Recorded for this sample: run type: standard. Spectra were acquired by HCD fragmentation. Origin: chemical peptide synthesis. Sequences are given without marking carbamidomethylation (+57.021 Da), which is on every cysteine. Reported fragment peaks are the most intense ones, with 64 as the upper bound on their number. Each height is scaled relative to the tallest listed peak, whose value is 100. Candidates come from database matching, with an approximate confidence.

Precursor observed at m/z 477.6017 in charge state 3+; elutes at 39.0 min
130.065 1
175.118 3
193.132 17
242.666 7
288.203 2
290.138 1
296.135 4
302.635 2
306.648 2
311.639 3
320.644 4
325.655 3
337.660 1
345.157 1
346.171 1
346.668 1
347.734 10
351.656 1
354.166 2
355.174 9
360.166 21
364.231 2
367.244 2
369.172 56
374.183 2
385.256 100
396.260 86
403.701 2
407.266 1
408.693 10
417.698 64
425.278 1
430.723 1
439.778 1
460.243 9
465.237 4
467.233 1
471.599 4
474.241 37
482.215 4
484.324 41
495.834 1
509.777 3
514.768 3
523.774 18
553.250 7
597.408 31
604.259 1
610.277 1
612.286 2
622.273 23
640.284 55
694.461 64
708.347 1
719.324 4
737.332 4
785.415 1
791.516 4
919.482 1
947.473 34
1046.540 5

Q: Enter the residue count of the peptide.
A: The peptide is 13 residues long.

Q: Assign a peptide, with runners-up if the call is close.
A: SAHWASPPLVPLR (confidence 0.99)

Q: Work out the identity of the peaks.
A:
y1 +R 175.118
y2 +L 288.203
y3 +P 385.256
y3++ 193.132
y4 +V 484.324
y4++ 242.666
y5 +L 597.408
y6 +P 694.461
y6++ 347.734
y7 +P 791.516
y7++ 396.260
y8++ +S 439.778
b3 +SAH 296.135
b4 +W 482.215
b5 +A 553.250
b6 +S 640.284
b6++ 320.644
b7 +P 737.332
b7++ 369.172
b8++ +P 417.698
b9 +L 947.473
b9++ 474.241
b10 +V 1046.540
b10++ 523.774
y3-H2O 367.244
b6-H2O 622.273
b6-H2O++ 311.639
b7-H2O 719.324
b7-H2O++ 360.166
b8-H2O++ 408.693
b9-H2O++ 465.237
b10-H2O++ 514.768
a6 612.286
a9 919.482
precursor-H2O+++ 471.599
WAS internal 345.157
PPLV internal 407.266

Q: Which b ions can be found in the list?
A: b3, b4, b5, b6, b7, b8, b9 and b10.

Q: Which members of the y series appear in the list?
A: y1, y2, y3, y4, y5, y6, y7 and y8.